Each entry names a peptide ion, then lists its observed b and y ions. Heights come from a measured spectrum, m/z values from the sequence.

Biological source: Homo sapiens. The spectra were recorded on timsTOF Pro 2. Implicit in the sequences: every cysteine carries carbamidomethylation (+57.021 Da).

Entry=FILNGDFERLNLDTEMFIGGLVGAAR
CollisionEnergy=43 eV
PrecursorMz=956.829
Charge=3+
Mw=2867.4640
Ion m/z	RA %	label
261.160	35.7	b2
473.283	17.9	y5
643.389	48.2	y7
700.410	80.4	y8
807.404	17.9	b7
813.494	17.9	y9
889.441	100.0	b15(2+)
1105.075	17.9	y20(2+)
1248.121	76.8	y23(2+)
1248.136	80.4	b22(2+)
1319.674	19.6	b11
END

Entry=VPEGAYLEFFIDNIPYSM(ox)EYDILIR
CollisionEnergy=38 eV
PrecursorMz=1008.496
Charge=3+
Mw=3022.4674
Ion m/z	RA %	label
401.287	75.5	y3
514.371	100.0	y4
617.293	22.6	b6
708.347	71.7	y11(2+)
859.420	20.8	b8
921.504	86.8	y7
1068.539	20.8	y8
1153.556	39.6	b10
1415.688	94.3	y11
1495.710	52.8	b13
1608.794	79.2	b14
END

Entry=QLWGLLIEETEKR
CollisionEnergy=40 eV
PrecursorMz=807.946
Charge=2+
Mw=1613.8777
Ion m/z	RA %	label
242.150	100.0	b2
428.229	78.4	b3
485.251	47.1	b4
533.304	49.0	y4
598.335	19.6	b5
662.347	43.1	y5
791.389	64.7	y6
824.503	58.8	b7
904.473	66.7	y7
1017.557	74.5	y8
1187.663	62.7	y10
1373.742	58.8	y11
END

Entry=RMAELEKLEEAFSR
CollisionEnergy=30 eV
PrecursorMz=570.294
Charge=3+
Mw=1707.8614
Ion m/z	RA %	label
262.151	59.4	y2
426.217	100.0	y7(2+)
480.257	34.8	y4
488.229	44.9	b4
550.792	14.5	b9(2+)
601.313	52.2	b5
609.299	18.8	y5
851.426	46.4	y7
979.521	34.8	y8
END

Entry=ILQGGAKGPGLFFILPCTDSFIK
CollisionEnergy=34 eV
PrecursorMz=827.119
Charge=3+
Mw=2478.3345
Ion m/z	RA %	label
355.234	5.1	b3
412.255	21.2	b4
440.256	21.2	b10(2+)
484.231	40.1	y8(2+)
494.297	25.3	y4
496.798	35.0	b11(2+)
540.314	12.9	b6
540.773	30.0	y9(2+)
570.332	70.5	b12(2+)
609.324	24.4	y5
643.866	56.7	b13(2+)
668.409	4.6	b7
700.408	71.4	b14(2+)
710.372	10.1	y6
756.951	9.2	b15(2+)
870.403	19.4	y7
879.505	16.1	b10
885.492	5.1	b17(2+)
967.455	100.0	y8
992.589	27.2	b11
1006.040	28.1	y18(2+)
1034.550	5.1	y19(2+)
1063.061	16.6	y20(2+)
1080.539	32.7	y9
1127.090	10.6	y21(2+)
1139.657	39.6	b12
1167.122	33.2	b22(2+)
1183.632	11.1	y22(2+)
1193.623	26.3	y10
1286.726	33.6	b13
1340.692	16.6	y11
1399.810	11.1	b14
1487.760	18.9	y12
1512.894	13.4	b15
END

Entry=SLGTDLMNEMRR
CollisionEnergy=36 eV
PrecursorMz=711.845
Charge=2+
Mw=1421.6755
Ion m/z	RA %	label
359.193	100.0	b4
462.261	31.2	y3
474.219	55.9	b5
587.304	19.5	b6
591.303	35.1	y4
705.346	55.9	y5
718.344	27.3	b7
1222.567	40.3	y10
1248.571	32.5	b11
END

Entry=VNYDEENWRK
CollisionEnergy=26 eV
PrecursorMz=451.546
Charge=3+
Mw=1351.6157
Ion m/z	RA %	label
303.214	59.7	y2
366.693	56.2	y5(2+)
431.214	47.4	y6(2+)
488.728	38.6	y7(2+)
489.293	50.9	y3
570.259	82.5	y8(2+)
603.336	100.0	y4
627.281	54.4	y9(2+)
732.379	22.8	y5
861.421	47.4	y6
864.337	17.5	b7
976.448	42.1	y7
END

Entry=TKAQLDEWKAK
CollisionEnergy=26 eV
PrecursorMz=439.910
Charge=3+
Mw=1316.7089
Ion m/z	RA %	label
230.150	79.7	b2
301.187	81.2	b3
346.245	37.5	y3
388.701	100.0	y6(2+)
429.246	93.8	b4
532.324	60.9	y4
661.367	35.9	y5
776.394	18.8	y6
786.399	42.2	b7
889.478	15.6	y7
END

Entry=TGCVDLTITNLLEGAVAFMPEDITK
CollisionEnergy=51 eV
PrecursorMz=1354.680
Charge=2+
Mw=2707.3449
Ion m/z	RA %	label
476.271	16.2	y4
533.202	13.5	b5
646.286	68.9	b6
702.367	100.0	y6
833.407	59.5	y7
860.418	48.7	b8
980.476	44.6	y8
1051.513	13.5	y9
1150.581	14.9	y10
1301.677	16.2	b12
1430.720	18.9	b13
1633.851	29.7	y15
END

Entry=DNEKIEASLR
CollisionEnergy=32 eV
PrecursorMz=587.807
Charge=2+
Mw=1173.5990
Ion m/z	RA %	label
446.272	39.4	y4
688.399	100.0	y6
729.341	18.0	b6
816.494	37.7	y7
1000.495	57.4	b9
END

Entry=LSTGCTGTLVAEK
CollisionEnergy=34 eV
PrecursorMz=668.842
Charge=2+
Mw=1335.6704
Ion m/z	RA %	label
201.123	65.5	b2
276.155	9.7	y2
347.193	72.6	y3
446.261	62.8	y4
519.223	53.1	b5
559.345	36.3	y5
660.393	35.4	y6
717.414	100.0	y7
818.462	39.8	y8
978.492	54.9	y9
1035.514	21.2	y10
1136.562	24.8	y11
1223.594	22.1	y12
END

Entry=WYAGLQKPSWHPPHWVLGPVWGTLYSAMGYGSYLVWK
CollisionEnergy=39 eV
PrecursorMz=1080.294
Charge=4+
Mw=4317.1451
Ion m/z	RA %	label
333.192	56.9	y2
350.150	40.0	b2
432.261	84.6	y3
508.266	83.1	y8(2+)
545.345	36.9	y4
708.408	18.5	y5
762.863	56.9	y13(2+)
795.440	15.4	y6
847.446	83.1	b7
852.461	78.5	y7
898.440	63.1	y16(2+)
1015.525	49.2	y8
1042.536	41.5	b17(2+)
1071.047	35.4	b18(2+)
1072.546	81.5	y9
1169.108	100.0	b20(2+)
1203.587	32.3	y10
1262.147	52.3	b21(2+)
1274.624	16.9	y11
1290.658	100.0	b22(2+)
1341.182	64.6	b23(2+)
1361.656	15.4	y12
1397.724	44.6	b24(2+)
1479.256	80.0	b25(2+)
1482.749	78.5	y26(2+)
1524.719	81.5	y13
1637.803	33.8	y14
END

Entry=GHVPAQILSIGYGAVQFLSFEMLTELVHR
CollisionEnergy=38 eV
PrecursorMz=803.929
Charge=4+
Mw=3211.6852
Ion m/z	RA %	label
294.156	76.1	b3
312.178	35.2	y2
391.209	18.3	b4
462.246	33.8	b5
637.832	98.6	y10(2+)
653.373	100.0	y5
703.389	14.1	b7
754.421	14.1	y6
998.545	15.5	y8
1073.610	56.3	b11
1099.059	35.2	y19(2+)
1199.117	94.4	y21(2+)
1361.688	15.5	y11
END